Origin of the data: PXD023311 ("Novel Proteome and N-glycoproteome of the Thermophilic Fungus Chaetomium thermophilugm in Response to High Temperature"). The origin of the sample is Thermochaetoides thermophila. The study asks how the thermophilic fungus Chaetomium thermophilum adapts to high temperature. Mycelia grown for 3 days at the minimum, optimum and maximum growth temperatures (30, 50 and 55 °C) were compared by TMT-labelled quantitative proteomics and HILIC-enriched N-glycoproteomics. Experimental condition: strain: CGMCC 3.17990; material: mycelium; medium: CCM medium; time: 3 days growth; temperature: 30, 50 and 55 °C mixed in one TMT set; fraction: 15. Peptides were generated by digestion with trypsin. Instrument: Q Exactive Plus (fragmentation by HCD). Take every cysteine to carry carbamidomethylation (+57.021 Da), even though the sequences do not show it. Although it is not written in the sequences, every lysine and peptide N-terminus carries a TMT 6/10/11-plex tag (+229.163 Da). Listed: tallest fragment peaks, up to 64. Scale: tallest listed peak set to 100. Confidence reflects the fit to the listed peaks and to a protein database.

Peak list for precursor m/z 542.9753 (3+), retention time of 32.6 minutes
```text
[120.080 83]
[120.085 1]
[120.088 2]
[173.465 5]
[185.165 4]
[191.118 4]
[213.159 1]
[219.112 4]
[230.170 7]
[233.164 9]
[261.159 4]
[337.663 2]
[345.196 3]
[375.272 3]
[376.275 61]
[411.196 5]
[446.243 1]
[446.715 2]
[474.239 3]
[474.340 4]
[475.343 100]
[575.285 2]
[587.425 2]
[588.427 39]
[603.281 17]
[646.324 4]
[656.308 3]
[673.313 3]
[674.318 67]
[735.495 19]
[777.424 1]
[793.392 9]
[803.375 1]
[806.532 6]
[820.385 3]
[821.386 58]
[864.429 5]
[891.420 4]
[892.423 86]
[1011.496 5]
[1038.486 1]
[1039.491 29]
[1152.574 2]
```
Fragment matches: y1 at 376.275; y2 at 475.343; y3 at 588.427; y4 at 735.495; y5 at 806.532; b1 at 345.196; b2 at 474.239; b3 at 603.281; b4 at 674.318; b5 at 821.386; b6 at 892.423; b7 at 1039.491; b8 at 1152.574; b4-H2O at 656.308; b5-H2O at 803.375; a2 at 446.243; a3 at 575.285; a4 at 646.324; a5 at 793.392; a6 at 864.429; a7 at 1011.496; internal LV-CO at 185.165; internal AF-CO at 191.118; internal LV at 213.159; internal AF at 219.112; internal FL-CO at 233.164; internal FL at 261.159; F immonium at 120.080; cleaved tag at 230.170
Interpretation: DEEAFAFLVK
Estimated probability: 99%
Not ruled out: n/a
Mods: only the fixed ones
Mass error: -1.8 ppm
Share of listed intensity explained: 94%
Cleavages seen: 9 of 9
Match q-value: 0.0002
Species: Chaetomium thermophilum
Precursor neutral mass: 1625.904 Da